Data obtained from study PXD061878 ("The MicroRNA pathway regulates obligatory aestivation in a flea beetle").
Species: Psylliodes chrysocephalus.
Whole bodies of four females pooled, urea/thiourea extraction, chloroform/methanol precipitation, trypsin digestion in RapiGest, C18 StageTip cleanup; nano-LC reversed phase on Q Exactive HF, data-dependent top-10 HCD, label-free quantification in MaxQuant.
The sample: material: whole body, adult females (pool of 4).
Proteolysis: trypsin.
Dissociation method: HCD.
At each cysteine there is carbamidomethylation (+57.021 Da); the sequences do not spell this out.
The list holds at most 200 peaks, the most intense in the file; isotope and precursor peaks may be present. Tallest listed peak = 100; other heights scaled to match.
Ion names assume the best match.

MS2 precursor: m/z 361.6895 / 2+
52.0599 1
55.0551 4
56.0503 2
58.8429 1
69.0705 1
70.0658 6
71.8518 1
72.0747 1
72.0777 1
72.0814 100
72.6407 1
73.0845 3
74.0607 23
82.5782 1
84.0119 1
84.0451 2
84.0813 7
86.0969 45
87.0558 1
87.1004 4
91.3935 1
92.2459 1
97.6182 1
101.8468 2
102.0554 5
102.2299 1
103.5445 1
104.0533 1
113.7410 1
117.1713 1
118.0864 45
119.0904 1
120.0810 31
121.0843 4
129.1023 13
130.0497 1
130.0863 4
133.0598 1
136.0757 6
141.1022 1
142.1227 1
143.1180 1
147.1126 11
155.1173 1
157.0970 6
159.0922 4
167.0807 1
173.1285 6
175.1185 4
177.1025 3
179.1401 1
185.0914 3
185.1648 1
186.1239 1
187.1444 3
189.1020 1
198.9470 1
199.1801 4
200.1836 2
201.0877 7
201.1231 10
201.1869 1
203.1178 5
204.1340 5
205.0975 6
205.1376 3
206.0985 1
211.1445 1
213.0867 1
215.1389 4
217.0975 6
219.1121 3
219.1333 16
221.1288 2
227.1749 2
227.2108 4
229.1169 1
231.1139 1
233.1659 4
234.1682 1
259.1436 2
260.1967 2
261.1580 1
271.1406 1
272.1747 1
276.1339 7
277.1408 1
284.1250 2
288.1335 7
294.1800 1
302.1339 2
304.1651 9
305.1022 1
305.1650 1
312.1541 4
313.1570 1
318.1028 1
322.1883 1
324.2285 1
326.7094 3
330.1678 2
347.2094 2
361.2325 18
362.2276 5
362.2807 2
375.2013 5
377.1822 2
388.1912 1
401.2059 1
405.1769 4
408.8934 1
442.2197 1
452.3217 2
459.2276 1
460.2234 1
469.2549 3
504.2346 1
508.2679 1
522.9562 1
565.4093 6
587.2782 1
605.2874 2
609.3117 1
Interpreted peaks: 72.0814: imm(V), 73.0845: imm(V) M+1, 74.0607: imm(T), 84.0451: imm(E-H2O), 102.0554: imm(E), 118.0864: y1, 119.0904: y1 M+1, 120.0810: imm(F), 121.0843: imm(F) M+1, 129.1023: a2, 157.0970: b2, 177.1025: internal GF-CO, 201.0877: internal AE, 201.1231: y2-H2O, 205.0975: internal GF, 206.0985: internal GF M+1, 219.1121: internal FA, 219.1333: y2, 276.1339: internal GFA, 284.1250: internal AET-H2O, 302.1339: internal AET, 304.1651: b3, 330.1678: y3-H2O, 347.2094: a4, 375.2013: b4, 401.2059: y4-H2O, 405.1769: internal GFAE, 587.2782: b6-H2O, 605.2874: b6
First choice: VGFAETV, strong, 85%
Modifications: none; Chemical formula: C33H51N7O11; Theoretical neutral mass: 721.3647 Da; Mass error: -0.3 ppm; Matched intensity: 54%; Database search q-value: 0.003; Protein: Peptidase A1 domain-containing protein (PSYICH_LOCUS2317, A0A9P0CCU8); Protein's organism: Psylliodes chrysocephalus; Neutral mass: 721.364 Da